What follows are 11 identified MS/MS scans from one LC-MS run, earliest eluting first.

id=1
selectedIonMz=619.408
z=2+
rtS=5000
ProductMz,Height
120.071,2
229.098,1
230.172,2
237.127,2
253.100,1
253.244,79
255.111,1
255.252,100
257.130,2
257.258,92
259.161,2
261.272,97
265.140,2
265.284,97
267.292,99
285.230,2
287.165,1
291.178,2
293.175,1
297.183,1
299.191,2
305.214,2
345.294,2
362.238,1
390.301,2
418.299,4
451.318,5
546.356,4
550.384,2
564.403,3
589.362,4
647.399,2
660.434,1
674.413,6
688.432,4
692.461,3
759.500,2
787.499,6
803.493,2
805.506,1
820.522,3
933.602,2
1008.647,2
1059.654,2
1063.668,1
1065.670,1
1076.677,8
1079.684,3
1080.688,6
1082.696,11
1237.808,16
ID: (+304.21)-GLAGALK(+304.21)
Estimated probability: 85%
Other possibilities: anything else - 15%
PTMs: a TMTpro tag on the N-terminus and a TMTpro tag on K7
Monoisotopic mass: 1236.8051 Da
Observed mass: 1236.801 Da
Fragment matches: 451.318 -> y1, 564.403 -> y2, 692.461 -> y4, 362.238 -> b1, 546.356 -> b3, 674.413 -> b5, 787.499 -> b6, 759.500 -> a6, 1237.808 -> parent, 305.214 -> intact tag

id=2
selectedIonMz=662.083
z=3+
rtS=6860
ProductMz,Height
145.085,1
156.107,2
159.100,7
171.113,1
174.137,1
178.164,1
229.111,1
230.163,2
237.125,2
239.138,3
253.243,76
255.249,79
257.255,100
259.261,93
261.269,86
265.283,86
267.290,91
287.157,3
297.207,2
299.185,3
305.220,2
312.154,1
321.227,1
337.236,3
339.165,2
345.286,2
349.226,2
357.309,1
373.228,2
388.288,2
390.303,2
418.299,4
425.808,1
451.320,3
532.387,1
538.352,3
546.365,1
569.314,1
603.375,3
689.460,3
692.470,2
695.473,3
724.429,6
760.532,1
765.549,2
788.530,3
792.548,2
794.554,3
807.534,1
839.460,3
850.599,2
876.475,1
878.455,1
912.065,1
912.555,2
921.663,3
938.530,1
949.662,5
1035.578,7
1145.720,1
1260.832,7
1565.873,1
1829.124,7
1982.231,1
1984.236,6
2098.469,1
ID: (+304.21)-IK(+304.21)VPVDWSK(+304.21)
Estimated probability: 90%
PTMs: a TMTpro tag on the N-terminus, a TMTpro tag on K2 and a TMTpro tag on K9
Monoisotopic mass: 1983.2339 Da
Observed mass: 1983.227 Da
Fragment matches: 451.320 -> y1, 538.352 -> y2, 724.429 -> y3, 839.460 -> y4, 938.530 -> y5, 1035.578 -> y6, 418.299 -> b1, 850.599 -> b2, 425.808 -> b2++, 949.662 -> b3, 1260.832 -> b6, 390.303 -> a1, 921.663 -> a3, 1984.236 -> parent

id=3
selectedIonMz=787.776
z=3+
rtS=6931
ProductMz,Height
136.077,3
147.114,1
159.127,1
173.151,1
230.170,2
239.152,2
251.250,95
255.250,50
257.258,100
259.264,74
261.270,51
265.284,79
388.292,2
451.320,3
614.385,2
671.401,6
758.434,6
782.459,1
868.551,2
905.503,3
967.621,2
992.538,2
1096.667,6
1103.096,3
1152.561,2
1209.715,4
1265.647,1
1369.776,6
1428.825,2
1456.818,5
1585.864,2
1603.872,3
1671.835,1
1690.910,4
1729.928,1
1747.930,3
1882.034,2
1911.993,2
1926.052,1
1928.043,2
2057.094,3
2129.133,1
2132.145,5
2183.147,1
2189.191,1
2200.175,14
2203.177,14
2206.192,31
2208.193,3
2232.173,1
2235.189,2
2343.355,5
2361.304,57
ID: (+304.21)-MK(+304.21)VELC(+57.02)SFSGYK(+304.21)
Estimated probability: 90%
PTMs: a TMTpro tag on the N-terminus, a TMTpro tag on K2, carbamidomethylation on C6 and a TMTpro tag on K12
Monoisotopic mass: 2360.3054 Da
Observed mass: 2360.306 Da
Fragment matches: 451.320 -> y1, 614.385 -> y2, 671.401 -> y3, 758.434 -> y4, 905.503 -> y5, 992.538 -> y6, 1152.561 -> y7, 1265.647 -> y8, 1926.052 -> y11, 868.551 -> b2, 967.621 -> b3, 1096.667 -> b4, 1369.776 -> b6, 1456.818 -> b7, 1603.872 -> b8, 1690.910 -> b9, 1747.930 -> b10, 1585.864 -> b8-H2O, 1729.928 -> b10-H2O, 2361.304 -> parent, 136.077 -> immonium Y

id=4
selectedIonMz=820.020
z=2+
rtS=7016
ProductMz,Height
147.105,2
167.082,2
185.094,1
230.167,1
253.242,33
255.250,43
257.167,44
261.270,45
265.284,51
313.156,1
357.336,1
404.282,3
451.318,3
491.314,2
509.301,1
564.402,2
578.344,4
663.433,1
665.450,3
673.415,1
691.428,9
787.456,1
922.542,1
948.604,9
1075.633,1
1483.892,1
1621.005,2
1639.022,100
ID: (+304.21)-VSSLPSVTLK(+304.21)
Estimated probability: 90%
PTMs: a TMTpro tag on the N-terminus and a TMTpro tag on K10
Monoisotopic mass: 1638.0213 Da
Observed mass: 1638.025 Da
Fragment matches: 451.318 -> y1, 564.402 -> y2, 665.450 -> y3, 948.604 -> y6, 404.282 -> b1, 491.314 -> b2, 578.344 -> b3, 691.428 -> b4, 1075.633 -> b8, 673.415 -> b4-H2O, 663.433 -> a4, 1639.022 -> parent

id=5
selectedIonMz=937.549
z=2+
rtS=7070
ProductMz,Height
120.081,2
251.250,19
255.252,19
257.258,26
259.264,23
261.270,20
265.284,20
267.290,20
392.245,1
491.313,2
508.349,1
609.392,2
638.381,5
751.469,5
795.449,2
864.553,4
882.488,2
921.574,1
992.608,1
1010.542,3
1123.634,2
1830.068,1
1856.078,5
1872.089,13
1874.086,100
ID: (+304.21)-SVFILGASGETGK(+304.21)
Estimated probability: 90%
PTMs: a TMTpro tag on the N-terminus and a TMTpro tag on K13
Monoisotopic mass: 1873.0806 Da
Observed mass: 1873.083 Da
Fragment matches: 508.349 -> y2, 609.392 -> y3, 795.449 -> y5, 882.488 -> y6, 1010.542 -> y8, 1123.634 -> y9, 392.245 -> b1, 491.313 -> b2, 638.381 -> b3, 751.469 -> b4, 864.553 -> b5, 921.574 -> b6, 992.608 -> b7, 1874.086 -> parent, 120.081 -> immonium F

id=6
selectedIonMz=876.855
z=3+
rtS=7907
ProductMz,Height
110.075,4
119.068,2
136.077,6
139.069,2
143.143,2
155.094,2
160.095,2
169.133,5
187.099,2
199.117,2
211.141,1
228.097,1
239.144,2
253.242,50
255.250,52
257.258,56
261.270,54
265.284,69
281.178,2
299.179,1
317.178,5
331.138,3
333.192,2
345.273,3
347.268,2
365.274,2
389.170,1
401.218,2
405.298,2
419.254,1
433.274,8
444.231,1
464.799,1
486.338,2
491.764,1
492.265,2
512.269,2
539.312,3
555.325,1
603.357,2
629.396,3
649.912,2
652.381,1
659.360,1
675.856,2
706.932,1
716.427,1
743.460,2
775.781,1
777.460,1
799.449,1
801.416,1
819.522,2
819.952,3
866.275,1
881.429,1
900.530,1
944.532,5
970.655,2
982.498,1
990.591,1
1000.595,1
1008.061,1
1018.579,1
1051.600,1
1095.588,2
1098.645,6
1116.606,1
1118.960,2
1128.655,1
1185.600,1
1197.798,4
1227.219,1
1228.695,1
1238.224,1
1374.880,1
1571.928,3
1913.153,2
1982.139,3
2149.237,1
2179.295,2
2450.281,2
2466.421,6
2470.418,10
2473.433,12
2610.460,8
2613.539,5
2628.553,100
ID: (+304.21)-QPVSLDLSWTNISK(+304.21)K(+304.21)
Estimated probability: 90%
PTMs: a TMTpro tag on the N-terminus, a TMTpro tag on K14 and a TMTpro tag on K15
Monoisotopic mass: 2627.5468 Da
Observed mass: 2627.543 Da
Fragment matches: 970.655 -> y3, 1197.798 -> y5, 649.912 -> y6++, 1571.928 -> y8, 900.530 -> y10++, 1913.153 -> y11, 1000.595 -> y12++, 1098.645 -> y14++, 433.274 -> b1, 629.396 -> b3, 716.427 -> b4, 944.532 -> b6, 777.460 -> y8-H2O++, 1982.139 -> y12-H2O, 2179.295 -> y14-NH3, 2628.553 -> parent

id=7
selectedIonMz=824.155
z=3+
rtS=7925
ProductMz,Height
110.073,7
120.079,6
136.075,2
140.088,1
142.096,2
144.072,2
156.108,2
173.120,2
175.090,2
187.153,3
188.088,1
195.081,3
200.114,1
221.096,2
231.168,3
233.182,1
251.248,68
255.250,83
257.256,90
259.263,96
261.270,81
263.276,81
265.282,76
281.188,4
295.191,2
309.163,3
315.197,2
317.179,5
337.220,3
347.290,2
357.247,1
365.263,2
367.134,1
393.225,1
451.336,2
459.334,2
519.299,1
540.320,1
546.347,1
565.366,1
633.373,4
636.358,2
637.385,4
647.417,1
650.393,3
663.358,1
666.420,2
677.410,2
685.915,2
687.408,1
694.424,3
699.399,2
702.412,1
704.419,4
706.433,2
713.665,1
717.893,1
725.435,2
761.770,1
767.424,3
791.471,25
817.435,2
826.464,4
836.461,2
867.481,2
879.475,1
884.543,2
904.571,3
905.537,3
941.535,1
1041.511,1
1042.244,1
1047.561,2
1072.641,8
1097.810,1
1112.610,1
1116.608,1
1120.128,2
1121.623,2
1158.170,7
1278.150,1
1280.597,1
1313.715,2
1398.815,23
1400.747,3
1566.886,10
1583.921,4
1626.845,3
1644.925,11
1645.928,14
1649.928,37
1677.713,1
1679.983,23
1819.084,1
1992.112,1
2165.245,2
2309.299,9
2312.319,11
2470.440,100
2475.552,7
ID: (+304.21)-TNLAMMK(+304.21)PALPGWK(+304.21)
Estimated probability: 90%
PTMs: a TMTpro tag on the N-terminus, a TMTpro tag on K7 and a TMTpro tag on K14
Monoisotopic mass: 2469.4422 Da
Observed mass: 2469.443 Da
Fragment matches: 694.424 -> y3, 791.471 -> y4, 904.571 -> y5, 1072.641 -> y7, 704.419 -> b4, 1398.815 -> b7, 1566.886 -> b9, 1679.983 -> b10, 687.408 -> b4-NH3, 2470.440 -> parent

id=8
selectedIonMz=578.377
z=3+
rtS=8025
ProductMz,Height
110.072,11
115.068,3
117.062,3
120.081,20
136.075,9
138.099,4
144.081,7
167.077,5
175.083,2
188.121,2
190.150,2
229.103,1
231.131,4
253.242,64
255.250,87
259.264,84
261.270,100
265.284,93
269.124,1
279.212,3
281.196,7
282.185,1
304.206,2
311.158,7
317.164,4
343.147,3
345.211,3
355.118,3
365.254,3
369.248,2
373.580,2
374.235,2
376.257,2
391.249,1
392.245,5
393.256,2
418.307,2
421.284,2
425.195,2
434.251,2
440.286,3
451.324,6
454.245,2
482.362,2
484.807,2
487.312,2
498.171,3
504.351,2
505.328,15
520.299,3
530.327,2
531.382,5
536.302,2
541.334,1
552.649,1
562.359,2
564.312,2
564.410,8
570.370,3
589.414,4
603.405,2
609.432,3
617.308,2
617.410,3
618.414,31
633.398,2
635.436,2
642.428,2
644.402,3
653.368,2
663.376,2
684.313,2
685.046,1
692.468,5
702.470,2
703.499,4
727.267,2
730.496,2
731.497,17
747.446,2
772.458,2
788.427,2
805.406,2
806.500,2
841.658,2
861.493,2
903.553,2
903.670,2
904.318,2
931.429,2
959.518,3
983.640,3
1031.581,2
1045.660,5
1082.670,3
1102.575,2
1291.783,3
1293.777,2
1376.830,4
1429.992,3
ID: (+304.21)-SLLLVPNGALK(+304.21)
Estimated probability: 90%
PTMs: a TMTpro tag on the N-terminus and a TMTpro tag on K11
Monoisotopic mass: 1732.1108 Da
Observed mass: 1732.109 Da
Fragment matches: 451.324 -> y1, 564.410 -> y2, 635.436 -> y3, 692.468 -> y4, 806.500 -> y5, 903.553 -> y6, 392.245 -> b1, 505.328 -> b2, 618.414 -> b3, 731.497 -> b4, 487.312 -> b2-H2O, 703.499 -> a4

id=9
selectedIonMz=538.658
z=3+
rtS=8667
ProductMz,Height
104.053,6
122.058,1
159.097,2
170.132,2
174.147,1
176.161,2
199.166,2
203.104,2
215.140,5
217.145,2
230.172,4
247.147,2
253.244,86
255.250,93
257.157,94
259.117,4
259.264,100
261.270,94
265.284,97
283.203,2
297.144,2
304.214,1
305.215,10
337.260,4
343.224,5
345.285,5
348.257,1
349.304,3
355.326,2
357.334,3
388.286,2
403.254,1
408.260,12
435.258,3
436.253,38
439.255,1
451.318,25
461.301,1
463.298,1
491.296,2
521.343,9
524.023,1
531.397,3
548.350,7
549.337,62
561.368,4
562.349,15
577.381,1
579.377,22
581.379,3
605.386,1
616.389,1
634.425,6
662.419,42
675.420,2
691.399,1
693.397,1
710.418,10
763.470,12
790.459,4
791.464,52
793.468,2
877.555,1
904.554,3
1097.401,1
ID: (+304.21)-MILEIMQK(+304.21)
Estimated probability: 99%
PTMs: a TMTpro tag on the N-terminus and a TMTpro tag on K8
Monoisotopic mass: 1612.9542 Da
Observed mass: 1612.952 Da
Fragment matches: 451.318 -> y1, 579.377 -> y2, 710.418 -> y3, 436.253 -> b1, 549.337 -> b2, 662.419 -> b3, 791.464 -> b4, 904.554 -> b5, 561.368 -> y2-H2O, 562.349 -> y2-NH3, 693.397 -> y3-NH3, 408.260 -> a1, 521.343 -> a2, 634.425 -> a3, 763.470 -> a4, 104.053 -> immonium M, 305.215 -> intact tag

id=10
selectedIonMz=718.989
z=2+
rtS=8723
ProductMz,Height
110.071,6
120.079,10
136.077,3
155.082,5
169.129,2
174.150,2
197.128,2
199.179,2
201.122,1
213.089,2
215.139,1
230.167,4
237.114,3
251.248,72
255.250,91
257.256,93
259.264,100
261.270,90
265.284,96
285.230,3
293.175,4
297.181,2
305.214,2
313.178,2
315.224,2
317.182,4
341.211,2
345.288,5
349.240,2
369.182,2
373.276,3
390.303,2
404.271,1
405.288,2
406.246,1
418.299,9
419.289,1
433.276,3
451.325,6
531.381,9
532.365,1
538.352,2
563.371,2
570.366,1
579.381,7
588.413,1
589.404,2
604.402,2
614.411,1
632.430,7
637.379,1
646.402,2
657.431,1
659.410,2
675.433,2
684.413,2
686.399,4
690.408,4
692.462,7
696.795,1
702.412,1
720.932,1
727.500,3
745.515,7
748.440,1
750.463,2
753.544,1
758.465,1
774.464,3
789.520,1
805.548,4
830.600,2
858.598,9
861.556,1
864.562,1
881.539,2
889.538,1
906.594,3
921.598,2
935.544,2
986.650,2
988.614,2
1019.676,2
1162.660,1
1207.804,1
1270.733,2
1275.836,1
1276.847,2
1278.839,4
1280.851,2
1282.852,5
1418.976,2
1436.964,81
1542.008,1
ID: (+304.21)-LLTLLQK(+304.21)
Estimated probability: 90%
PTMs: a TMTpro tag on the N-terminus and a TMTpro tag on K7
Monoisotopic mass: 1435.9623 Da
Observed mass: 1435.963 Da
Fragment matches: 451.325 -> y1, 579.381 -> y2, 692.462 -> y3, 805.548 -> y4, 906.594 -> y5, 1019.676 -> y6, 418.299 -> b1, 531.381 -> b2, 632.430 -> b3, 745.515 -> b4, 858.598 -> b5, 986.650 -> b6, 675.433 -> y3-NH3, 727.500 -> b4-H2O, 390.303 -> a1, 830.600 -> a5, 1436.964 -> parent, 305.214 -> intact tag

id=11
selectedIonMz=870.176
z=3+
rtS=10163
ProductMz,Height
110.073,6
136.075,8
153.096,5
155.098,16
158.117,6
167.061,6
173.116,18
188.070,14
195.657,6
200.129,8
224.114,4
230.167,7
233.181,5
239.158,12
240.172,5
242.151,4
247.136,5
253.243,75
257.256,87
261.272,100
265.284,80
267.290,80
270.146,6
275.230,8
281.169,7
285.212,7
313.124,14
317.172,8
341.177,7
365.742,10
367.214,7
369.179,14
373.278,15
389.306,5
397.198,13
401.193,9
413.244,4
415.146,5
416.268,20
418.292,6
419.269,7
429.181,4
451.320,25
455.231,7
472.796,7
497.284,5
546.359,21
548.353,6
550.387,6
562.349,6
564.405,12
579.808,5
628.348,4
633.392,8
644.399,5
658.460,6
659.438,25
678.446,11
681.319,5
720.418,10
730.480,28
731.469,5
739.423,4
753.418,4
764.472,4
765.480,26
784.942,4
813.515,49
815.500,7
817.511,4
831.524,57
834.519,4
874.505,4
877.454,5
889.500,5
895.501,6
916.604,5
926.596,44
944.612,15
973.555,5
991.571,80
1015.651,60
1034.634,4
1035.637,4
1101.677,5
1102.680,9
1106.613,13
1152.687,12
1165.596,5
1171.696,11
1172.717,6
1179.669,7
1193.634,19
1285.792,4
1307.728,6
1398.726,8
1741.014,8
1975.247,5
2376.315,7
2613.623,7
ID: (+304.21)-IQIATLASSILSDPESNIK(+304.21)
Estimated probability: 99%
PTMs: a TMTpro tag on the N-terminus and a TMTpro tag on K19
Monoisotopic mass: 2607.4980 Da
Observed mass: 2607.506 Da
Fragment matches: 451.320 -> y1, 564.405 -> y2, 678.446 -> y3, 765.480 -> y4, 991.571 -> y6, 1106.613 -> y7, 1193.634 -> y8, 889.500 -> y14++, 418.292 -> b1, 546.359 -> b2, 659.438 -> b3, 730.480 -> b4, 831.524 -> b5, 944.612 -> b6, 1015.651 -> b7, 1102.680 -> b8, 973.555 -> y6-H2O, 813.515 -> b5-H2O, 926.596 -> b6-H2O, 1171.696 -> b9-H2O

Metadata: Species of origin: Cricetulus griseus. Experimental condition: run type: fraction series; strain: CHO-K1 GS; material: cells; extract: tryptic peptides, high pH reversed-phase fraction; fraction: fraction 4. The digestion used trypsin. Mass spectrometer used: timsTOF Pro.